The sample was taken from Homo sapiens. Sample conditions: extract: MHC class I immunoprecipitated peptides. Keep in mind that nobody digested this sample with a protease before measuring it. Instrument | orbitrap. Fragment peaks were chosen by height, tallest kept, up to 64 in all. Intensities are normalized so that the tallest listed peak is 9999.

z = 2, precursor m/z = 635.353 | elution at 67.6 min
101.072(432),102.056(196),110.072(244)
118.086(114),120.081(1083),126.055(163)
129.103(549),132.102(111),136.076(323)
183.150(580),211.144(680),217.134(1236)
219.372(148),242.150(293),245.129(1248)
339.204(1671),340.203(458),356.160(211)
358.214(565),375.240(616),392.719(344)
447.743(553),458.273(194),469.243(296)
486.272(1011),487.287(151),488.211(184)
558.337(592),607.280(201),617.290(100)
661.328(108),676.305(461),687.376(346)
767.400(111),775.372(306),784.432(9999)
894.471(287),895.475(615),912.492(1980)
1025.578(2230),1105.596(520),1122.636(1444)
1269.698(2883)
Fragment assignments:
m/z 132.102: y(1) +L
m/z 558.337: y(5)
m/z 687.376: y(6) +E
m/z 784.432: y(7) +P
m/z 392.719: y(7)^2+
m/z 912.492: y(8) +Q
m/z 1025.578: y(9) +L
m/z 1122.636: y(10) +P
m/z 245.129: b(2) +FP
m/z 358.214: b(3) +L
m/z 486.272: b(4) +Q
m/z 767.400: y(7)-17
m/z 447.743: y(8)-18^2+
m/z 1105.596: y(10)-17
m/z 340.203: b(3)-18
m/z 469.243: b(4)-17
m/z 217.134: a(2)
m/z 458.273: a(4)
m/z 1269.698: precursor
m/z 183.150: internal PL-28
m/z 211.144: internal PL
m/z 242.150: internal LQ
m/z 339.204: internal PLQ
m/z 101.072: immonium Q
m/z 102.056: immonium E
m/z 120.081: immonium F
Possible peptides:
1. FPLQPEAQRAL (99%)
Mods: none
Elemental formula: C58H92N16O16
Theoretical neutral mass: 1268.6877 Da
Source protein: Twinfilin-2 (TWF2, Q6IBS0)
Measured neutral mass: 1268.691 Da